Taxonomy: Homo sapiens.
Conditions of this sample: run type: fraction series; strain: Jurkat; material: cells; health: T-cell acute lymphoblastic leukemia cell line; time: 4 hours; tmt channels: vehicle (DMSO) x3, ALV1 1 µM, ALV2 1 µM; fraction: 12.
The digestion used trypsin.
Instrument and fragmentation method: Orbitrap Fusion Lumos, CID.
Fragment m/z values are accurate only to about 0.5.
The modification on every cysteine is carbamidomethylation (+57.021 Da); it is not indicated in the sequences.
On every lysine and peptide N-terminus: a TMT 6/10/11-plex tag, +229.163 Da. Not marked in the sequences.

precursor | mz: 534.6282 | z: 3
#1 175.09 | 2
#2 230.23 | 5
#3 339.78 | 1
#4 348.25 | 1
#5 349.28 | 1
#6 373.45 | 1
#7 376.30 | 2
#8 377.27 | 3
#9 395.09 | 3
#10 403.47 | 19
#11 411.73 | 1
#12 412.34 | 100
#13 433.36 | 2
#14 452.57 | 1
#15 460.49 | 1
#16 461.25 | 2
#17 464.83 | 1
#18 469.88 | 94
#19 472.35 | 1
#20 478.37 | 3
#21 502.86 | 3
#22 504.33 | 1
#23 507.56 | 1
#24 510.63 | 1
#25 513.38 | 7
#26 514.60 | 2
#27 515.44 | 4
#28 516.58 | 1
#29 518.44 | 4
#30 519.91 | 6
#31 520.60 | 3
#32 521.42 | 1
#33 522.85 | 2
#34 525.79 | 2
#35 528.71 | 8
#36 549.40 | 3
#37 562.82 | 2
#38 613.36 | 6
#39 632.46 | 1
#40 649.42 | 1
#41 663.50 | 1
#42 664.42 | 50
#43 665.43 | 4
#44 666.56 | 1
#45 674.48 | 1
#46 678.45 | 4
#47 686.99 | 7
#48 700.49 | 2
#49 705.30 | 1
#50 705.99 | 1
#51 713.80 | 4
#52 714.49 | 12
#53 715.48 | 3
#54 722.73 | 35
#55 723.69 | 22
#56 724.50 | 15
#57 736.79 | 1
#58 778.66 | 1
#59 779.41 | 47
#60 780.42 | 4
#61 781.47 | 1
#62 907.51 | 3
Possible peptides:
1) FTADDQYKR 99%
Mods: only the fixed ones | Formula: C66[13C]8H114N16[15N]2O21 | Theoretical neutral mass: 1600.8615 Da | Precursor error: +0.8 ppm | Explained intensity: 69% | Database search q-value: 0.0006 | Source protein: NBAS subunit of NRZ tethering complex (NBAS, A2RRP1) | Position in protein: 1660-1668 | Neutral mass: 1600.863 Da | Residues whose order the peaks leave open: Y7-K8
Ion assignments: 377.27 = b1+, 403.47 = y8-H2O+++ or y4-H2O++, 412.34 = y4++, 469.88 = y5++, 478.37 = b2+, 515.44 = y2-NH3+, 516.58 = y2-NH3+ M+1, 518.44 = y6-H2O++, 549.40 = b3+, 613.36 = y8++, 664.42 = b4+, 665.43 = b4+ M+1, 678.45 = y3-NH3+, 714.49 = b8++, 779.41 = b5+, 780.42 = b5+ M+1, 907.51 = b6+